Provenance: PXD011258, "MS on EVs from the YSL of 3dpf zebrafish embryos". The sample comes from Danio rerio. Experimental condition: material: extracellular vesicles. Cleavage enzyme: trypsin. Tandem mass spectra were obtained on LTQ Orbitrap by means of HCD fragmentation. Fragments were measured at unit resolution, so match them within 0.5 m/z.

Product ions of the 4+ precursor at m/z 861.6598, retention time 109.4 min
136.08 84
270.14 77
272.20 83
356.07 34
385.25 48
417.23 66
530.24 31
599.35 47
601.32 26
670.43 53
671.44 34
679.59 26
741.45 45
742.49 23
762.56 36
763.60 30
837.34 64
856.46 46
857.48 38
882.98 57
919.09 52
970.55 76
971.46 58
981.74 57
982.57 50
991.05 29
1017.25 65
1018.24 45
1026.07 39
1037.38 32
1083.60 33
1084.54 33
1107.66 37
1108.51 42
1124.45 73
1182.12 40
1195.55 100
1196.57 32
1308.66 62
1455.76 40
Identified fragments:
y2 +PR: 272.20
y3 +L: 385.25
y5 +TI: 599.35
y6 +A: 670.43
y7 +A: 741.45
y8 +D: 856.46
y9 +N: 970.55
y10 +I: 1083.60
b12++: 762.56
b15++ +IGA: 882.98
b19++: 1026.07
b20++ +Y: 1107.66
imm(Y): 136.08
y7 isotope: 742.49
y9 isotope: 971.46
Best candidate: AFHMDYYHTPLM[+15.9949]IGAAGSAYM[+15.9949]INDAATILPR (0.55); AFHM[+15.9949]DYYHTPLMIGAAGSAYM[+15.9949]INDAATILPR (0.45)
The fragments leave the site open.
Protein match: Vitellogenin 7 precursor (vtg7, A3KMS4); Species: Danio rerio; Observed mass: 3442.610 Da